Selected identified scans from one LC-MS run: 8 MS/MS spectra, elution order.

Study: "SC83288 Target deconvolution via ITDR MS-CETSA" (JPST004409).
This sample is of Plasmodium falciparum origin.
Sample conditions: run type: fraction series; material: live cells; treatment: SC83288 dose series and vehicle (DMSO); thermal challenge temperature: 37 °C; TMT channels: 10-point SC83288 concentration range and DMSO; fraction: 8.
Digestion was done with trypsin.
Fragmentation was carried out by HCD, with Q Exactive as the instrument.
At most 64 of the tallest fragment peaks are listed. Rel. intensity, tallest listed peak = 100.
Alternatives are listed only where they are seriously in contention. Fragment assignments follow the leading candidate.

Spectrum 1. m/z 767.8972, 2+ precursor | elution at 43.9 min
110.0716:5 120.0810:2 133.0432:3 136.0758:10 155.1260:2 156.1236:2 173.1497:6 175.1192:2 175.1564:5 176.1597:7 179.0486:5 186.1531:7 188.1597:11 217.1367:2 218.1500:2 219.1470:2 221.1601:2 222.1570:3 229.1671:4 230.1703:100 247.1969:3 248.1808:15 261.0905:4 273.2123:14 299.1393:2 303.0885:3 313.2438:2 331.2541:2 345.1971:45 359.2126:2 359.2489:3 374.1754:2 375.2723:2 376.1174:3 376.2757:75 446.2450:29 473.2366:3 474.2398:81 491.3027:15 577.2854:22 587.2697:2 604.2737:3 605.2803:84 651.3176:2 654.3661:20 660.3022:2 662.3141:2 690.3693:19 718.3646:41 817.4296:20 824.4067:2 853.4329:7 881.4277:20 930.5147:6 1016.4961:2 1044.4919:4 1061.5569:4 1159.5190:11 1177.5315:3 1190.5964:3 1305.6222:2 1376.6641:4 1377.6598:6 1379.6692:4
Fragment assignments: 376.2757 (y1), 491.3027 (y2), 654.3661 (y3), 817.4296 (y4), 930.5147 (y5), 1061.5569 (y6), 1190.5964 (y7), 345.1971 (b1), 474.2398 (b2), 605.2803 (b3), 718.3646 (b4), 881.4277 (b5), 1044.4919 (b6), 1159.5190 (b7), 359.2489 (y1-NH3), 587.2697 (b3-H2O), 446.2450 (a2), 577.2854 (a3), 690.3693 (a4), 853.4329 (a5), 1016.4961 (a6), 261.0905 (int. EM), 374.1754 (int. EMI), 136.0758 (Imm-Y), 230.1703 (cleaved tag)
Peptide candidates:
- [+229.1629]-DEMIYYDK[+229.1629] (firm)

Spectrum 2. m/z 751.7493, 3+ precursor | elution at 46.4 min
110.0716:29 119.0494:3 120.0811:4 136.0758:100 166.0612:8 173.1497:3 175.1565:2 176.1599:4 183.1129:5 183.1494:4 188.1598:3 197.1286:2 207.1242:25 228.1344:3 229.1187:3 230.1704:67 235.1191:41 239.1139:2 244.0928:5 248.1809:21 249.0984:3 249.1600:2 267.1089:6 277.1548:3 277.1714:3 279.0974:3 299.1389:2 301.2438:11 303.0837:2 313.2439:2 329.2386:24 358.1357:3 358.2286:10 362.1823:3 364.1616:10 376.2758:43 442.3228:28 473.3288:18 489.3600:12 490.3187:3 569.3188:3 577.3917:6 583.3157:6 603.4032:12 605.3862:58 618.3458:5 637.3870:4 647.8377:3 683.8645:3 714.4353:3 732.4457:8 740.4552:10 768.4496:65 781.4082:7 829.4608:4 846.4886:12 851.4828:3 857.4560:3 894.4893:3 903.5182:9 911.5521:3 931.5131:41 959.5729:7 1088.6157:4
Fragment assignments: 376.2758 (y1), 489.3600 (y2), 603.4032 (y3), 732.4457 (y4), 846.4886 (y5), 959.5729 (y6), 1088.6157 (y7), 329.2386 (b1), 442.3228 (b2), 605.3862 (b3), 768.4496 (b4), 931.5131 (b5), 583.3157 (b7^2), 647.8377 (b8^2), 714.4353 (y4-H2O), 829.4608 (y5-NH3), 301.2438 (a1), 577.3917 (a3), 740.4552 (a4), 903.5182 (a5), 207.1242 (int. PH-CO), 228.1344 (int. IN), 235.1191 (int. PH), 239.1139 (int. HE-CO), 244.0928 (int. NE), 249.0984 (int. HE-H2O), 249.1600 (int. IY-CO), 267.1089 (int. HE), 277.1548 (int. IY), 358.1357 (int. NEN), 364.1616 (int. PHE), 110.0716 (Imm-H), 136.0758 (Imm-Y), 230.1704 (cleaved tag)
Peptide candidates:
- [+229.1629]-VIYYYPHEINENIK[+229.1629] (firm)

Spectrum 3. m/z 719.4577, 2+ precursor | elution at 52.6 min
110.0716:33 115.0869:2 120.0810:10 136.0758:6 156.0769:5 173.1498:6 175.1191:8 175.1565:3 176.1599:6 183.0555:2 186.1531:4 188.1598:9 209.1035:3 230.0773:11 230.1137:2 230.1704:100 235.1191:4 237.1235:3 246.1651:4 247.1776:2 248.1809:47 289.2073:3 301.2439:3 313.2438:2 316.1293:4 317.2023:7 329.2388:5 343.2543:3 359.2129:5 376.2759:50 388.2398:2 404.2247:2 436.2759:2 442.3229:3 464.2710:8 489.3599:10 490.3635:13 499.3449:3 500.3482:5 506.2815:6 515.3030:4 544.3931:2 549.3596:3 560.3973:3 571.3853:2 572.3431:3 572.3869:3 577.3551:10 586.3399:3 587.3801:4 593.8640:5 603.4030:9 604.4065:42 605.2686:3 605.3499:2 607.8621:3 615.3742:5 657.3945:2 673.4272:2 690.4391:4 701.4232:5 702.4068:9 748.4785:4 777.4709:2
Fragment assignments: 376.2759 (y1), 489.3599 (y2), 560.3973 (y3), 748.4785 (y5), 317.2023 (b1), 464.2710 (b2), 577.3551 (b3), 690.4391 (b4), 777.4709 (b5), 289.2073 (a1), 436.2759 (a2), 549.3596 (a3), 120.0810 (Imm-F), 230.1704 (cleaved tag)
Peptide candidates:
- [+229.1629]-SFLISTAIK[+229.1629] (firm)

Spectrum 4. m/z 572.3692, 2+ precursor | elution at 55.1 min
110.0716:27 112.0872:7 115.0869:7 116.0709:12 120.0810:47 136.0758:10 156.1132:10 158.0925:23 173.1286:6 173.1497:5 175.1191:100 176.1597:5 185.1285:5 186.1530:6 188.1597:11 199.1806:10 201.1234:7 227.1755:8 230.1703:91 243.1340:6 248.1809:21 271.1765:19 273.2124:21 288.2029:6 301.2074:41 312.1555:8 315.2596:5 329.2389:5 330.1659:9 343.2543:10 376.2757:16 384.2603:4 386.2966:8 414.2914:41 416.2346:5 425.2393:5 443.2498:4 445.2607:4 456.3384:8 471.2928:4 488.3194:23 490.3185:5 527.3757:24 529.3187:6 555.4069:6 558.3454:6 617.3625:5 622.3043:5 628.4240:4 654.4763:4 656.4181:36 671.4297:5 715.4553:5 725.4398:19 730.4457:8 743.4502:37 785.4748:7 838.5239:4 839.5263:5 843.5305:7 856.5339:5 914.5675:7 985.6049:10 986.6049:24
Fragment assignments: 175.1191 (y1), 288.2029 (y2), 488.3194 (y4), 617.3625 (y5), 730.4457 (y6), 843.5305 (y7), 301.2074 (b1), 414.2914 (b2), 527.3757 (b3), 656.4181 (b4), 743.4502 (b5), 856.5339 (b6), 158.0925 (y1-NH3), 271.1765 (y2-NH3), 384.2603 (y3-NH3), 471.2928 (y4-NH3), 725.4398 (b5-H2O), 838.5239 (b6-H2O), 273.2124 (a1), 386.2966 (a2), 628.4240 (a4), 715.4553 (a5), 173.1286 (int. SL-CO), 199.1806 (int. II-CO), 201.1234 (int. SL), 227.1755 (int. II), 243.1340 (int. IE), 312.1555 (int. IES-H2O), 330.1659 (int. IES), 443.2498 (int. IIES), 112.0872 (Imm-R-NH3), 230.1703 (cleaved tag)
Peptide candidates:
- [+229.1629]-AIIESLLR (firm)

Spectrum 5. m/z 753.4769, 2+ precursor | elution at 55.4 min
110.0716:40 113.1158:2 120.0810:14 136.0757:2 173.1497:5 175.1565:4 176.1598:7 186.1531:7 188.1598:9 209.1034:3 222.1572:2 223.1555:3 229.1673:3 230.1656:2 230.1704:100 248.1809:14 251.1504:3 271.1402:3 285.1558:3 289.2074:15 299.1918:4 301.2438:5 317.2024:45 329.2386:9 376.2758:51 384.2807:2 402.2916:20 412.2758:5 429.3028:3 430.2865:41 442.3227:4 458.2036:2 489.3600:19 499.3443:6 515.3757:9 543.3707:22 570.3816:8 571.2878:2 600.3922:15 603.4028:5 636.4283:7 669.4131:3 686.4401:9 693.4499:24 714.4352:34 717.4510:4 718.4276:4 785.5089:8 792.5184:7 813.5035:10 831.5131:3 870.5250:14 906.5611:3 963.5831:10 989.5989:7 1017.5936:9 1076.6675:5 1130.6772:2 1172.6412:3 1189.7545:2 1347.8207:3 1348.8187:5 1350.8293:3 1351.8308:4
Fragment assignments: 376.2758 (y1), 489.3600 (y2), 636.4283 (y3), 693.4499 (y4), 792.5184 (y5), 906.5611 (y6), 963.5831 (y7), 1076.6675 (y8), 1189.7545 (y9), 317.2024 (b1), 430.2865 (b2), 543.3707 (b3), 600.3922 (b4), 714.4352 (b5), 813.5035 (b6), 870.5250 (b7), 1017.5936 (b8), 1130.6772 (b9), 412.2758 (b2-H2O), 289.2074 (a1), 402.2916 (a2), 515.3757 (a3), 686.4401 (a5), 785.5089 (a6), 989.5989 (a8), 271.1402 (int. GNV), 285.1558 (int. LGN), 120.0810 (Imm-F), 230.1704 (cleaved tag)
Peptide candidates:
- [+229.1629]-SLLGNVGFIK[+229.1629] (firm)

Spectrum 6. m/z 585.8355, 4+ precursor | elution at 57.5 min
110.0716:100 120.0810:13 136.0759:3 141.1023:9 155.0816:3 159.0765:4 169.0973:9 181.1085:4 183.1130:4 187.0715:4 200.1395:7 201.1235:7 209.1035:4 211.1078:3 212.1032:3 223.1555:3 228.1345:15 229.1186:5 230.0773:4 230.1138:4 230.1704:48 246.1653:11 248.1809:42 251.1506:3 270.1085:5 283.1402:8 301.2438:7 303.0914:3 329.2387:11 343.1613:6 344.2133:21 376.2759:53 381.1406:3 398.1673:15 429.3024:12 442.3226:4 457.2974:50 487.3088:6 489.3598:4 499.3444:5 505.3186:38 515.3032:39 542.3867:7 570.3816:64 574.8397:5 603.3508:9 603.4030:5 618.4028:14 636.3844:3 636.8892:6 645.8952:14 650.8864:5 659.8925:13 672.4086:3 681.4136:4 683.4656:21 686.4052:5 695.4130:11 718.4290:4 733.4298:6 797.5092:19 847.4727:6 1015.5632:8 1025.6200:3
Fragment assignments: 376.2759 (y1), 505.3186 (y2), 618.4028 (y3), 733.4298 (y4), 847.4727 (y5), 1015.5632 (y7), 344.2133 (b1), 457.2974 (b2), 570.3816 (b3), 683.4656 (b4), 797.5092 (b5), 1025.6200 (b7), 487.3088 (y2-H2O), 429.3024 (a2), 542.3867 (a3), 283.1402 (int. PAN), 343.1613 (int. NLD), 398.1673 (int. PAND), 230.1704 (cleaved tag)
Peptide candidates:
- [+229.1629]-NLLINLDATQPANDLEK[+229.1629] (firm)

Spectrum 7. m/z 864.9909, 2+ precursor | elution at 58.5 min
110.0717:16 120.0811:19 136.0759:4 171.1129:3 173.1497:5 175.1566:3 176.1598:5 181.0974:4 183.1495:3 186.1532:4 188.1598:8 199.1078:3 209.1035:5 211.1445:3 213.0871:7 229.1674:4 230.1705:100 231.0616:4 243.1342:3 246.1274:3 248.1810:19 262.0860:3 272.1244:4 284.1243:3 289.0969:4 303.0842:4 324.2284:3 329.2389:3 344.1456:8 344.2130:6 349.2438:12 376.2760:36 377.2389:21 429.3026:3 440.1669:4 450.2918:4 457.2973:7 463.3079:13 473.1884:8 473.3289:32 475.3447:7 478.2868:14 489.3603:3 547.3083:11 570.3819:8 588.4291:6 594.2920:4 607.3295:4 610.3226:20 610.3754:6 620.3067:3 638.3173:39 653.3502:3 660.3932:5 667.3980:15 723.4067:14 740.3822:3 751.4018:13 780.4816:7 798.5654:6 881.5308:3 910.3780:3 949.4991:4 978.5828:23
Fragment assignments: 376.2760 (y1), 463.3079 (y2), 610.3754 (y3), 667.3980 (y4), 780.4816 (y5), 881.5308 (y6), 978.5828 (y7), 377.2389 (b1), 478.2868 (b2), 638.3173 (b3), 751.4018 (b4), 949.4991 (b6), 620.3067 (b3-H2O), 349.2438 (a1), 450.2918 (a2), 610.3226 (a3), 723.4067 (a4), 171.1129 (int. LG), 181.0974 (int. PT-H2O), 183.1495 (int. IP-CO), 199.1078 (int. PT), 211.1445 (int. IP), 262.0860 (int. TC[+57.0215]), 120.0811 (Imm-F), 230.1705 (cleaved tag)
Peptide candidates:
- [+229.1629]-FTC[+57.0215]IPTLGFSK[+229.1629] (firm)

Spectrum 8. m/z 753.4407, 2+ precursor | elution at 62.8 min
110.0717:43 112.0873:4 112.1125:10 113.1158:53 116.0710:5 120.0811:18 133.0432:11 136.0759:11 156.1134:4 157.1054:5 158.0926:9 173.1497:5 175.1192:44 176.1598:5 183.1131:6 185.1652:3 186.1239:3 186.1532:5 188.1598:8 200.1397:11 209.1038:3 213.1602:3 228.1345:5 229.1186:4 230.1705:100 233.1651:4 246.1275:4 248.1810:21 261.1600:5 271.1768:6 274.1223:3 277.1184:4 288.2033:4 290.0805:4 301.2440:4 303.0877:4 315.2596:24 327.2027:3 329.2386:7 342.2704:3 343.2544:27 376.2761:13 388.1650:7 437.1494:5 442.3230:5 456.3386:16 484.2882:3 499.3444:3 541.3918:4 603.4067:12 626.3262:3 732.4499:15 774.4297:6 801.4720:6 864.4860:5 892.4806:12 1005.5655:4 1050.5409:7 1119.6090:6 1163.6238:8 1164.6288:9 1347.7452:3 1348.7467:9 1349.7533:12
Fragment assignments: 175.1192 (y1), 288.2033 (y2), 774.4297 (y6), 1050.5409 (y8), 1163.6238 (y9), 343.2544 (b1), 456.3386 (b2), 603.4067 (b3), 732.4499 (b4), 892.4806 (b5), 1005.5655 (b6), 1119.6090 (b7), 158.0926 (y1-NH3), 271.1768 (y2-NH3), 484.2882 (y4-NH3), 315.2596 (a1), 864.4860 (a5), 327.2027 (int. LNV), 388.1650 (int. C[+57.0215]LN), 437.1494 (int. FEC[+57.0215]), 112.0873 (Imm-R-NH3), 120.0811 (Imm-F), 133.0432 (Imm-C(cam)), 230.1705 (cleaved tag), 1164.6288 (y9 isotope)
Peptide candidates:
- [+229.1629]-ILFEC[+57.0215]LNVLR (firm)